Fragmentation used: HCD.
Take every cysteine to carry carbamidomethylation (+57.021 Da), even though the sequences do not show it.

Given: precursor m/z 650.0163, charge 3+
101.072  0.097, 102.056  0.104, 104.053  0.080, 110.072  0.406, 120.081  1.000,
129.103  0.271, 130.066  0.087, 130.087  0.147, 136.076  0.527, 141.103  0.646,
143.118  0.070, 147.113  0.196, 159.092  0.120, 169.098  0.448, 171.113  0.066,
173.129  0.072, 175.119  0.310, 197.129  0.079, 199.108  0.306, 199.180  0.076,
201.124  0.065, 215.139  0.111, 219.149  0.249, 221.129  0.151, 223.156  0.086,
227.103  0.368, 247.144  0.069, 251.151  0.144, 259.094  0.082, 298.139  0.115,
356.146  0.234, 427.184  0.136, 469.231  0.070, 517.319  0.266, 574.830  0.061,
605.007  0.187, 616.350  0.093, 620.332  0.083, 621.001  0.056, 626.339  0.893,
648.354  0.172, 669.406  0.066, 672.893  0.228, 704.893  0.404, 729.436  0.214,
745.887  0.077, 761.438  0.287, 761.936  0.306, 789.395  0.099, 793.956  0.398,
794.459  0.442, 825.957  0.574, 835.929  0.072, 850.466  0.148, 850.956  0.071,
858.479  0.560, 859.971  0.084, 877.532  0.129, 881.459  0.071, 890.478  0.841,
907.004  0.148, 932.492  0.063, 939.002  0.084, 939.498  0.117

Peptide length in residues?
Residues: 16.

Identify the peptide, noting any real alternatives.
1) APEEIIM[Oxidation]DRPFLFVVR - 99%

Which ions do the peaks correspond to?
120.081 -> imm F, 626.339 -> y15+++, 890.478 -> y14++, 141.103 -> a2, 825.957 -> y13++, 858.479 -> y14-CH4SO++, 169.098 -> b2, 794.459 -> y13-CH4SO++ iso1, 704.893 -> y11++, 793.956 -> y13-CH4SO++, 175.119 -> y1, 761.936 -> y12++ iso1, 761.438 -> y12++, 517.319 -> y8++, 356.146 -> internal-PEE, 672.893 -> y11-CH4SO++, 729.436 -> y12-CH4SO++, 648.354 -> y10++, 907.004 -> y15-CH4SO++, 427.184 -> b4, 877.532 -> y7, 939.498 -> y15++ iso1, 298.139 -> b3, 102.056 -> imm E, 616.350 -> y10-CH4SO++, 939.002 -> y15++, 104.053 -> imm M, 469.231 -> internal-PEEI, 574.830 -> y9++